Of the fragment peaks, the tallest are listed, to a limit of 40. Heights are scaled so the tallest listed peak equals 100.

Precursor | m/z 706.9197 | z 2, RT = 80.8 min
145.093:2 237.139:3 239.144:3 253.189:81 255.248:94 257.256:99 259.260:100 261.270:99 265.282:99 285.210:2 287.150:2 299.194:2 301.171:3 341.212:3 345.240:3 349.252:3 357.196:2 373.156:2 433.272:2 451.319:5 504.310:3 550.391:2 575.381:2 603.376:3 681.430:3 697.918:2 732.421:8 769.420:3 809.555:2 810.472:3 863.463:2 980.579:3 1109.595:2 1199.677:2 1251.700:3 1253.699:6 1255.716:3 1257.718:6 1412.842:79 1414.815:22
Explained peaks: 451.319 y1+ +K(tmtpro), 550.391 y2+ +V, 681.430 y3+ +M, 810.472 y4+ +E, 980.579 y6+ +AV, 433.272 b1+ +(tmtpro)-Q, 504.310 b2+ +A, 603.376 b3+ +V, 732.421 b4+ +E, 863.463 b5+ +M, 575.381 a3+, 697.918 precursor-H2O++, 1412.842 precursor+
Sequence: (tmtpro)-QAVEMVK(tmtpro)
ID confidence: 0.90
Mods: a TMTpro tag on the N-terminus and a TMTpro tag on K7
Molecular formula: C50[13C]14H111N11[15N]4O17S
Precursor mass error: -7.5 ppm
Intensity explained: 15%
Bond coverage: 6 of 6
From protein: Heat shock 70 kDa protein 13 (Hspa13, A0A9J7FYI4)
Position in protein: 290-296
Organism: Cricetulus griseus
Measured neutral mass: 1411.825 Da
Stretches of unproven order: none

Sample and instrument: Sample: Cricetulus griseus. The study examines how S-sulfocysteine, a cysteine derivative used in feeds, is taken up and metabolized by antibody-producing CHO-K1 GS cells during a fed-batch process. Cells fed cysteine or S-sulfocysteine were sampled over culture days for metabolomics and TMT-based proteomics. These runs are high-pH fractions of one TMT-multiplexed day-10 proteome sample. Sample details: run type: fraction series; strain: CHO-K1 GS; material: cells; extract: tryptic peptides, high pH reversed-phase fraction; fraction: fraction 3. Digest: trypsin. Measurements were performed with timsTOF Pro as the instrument.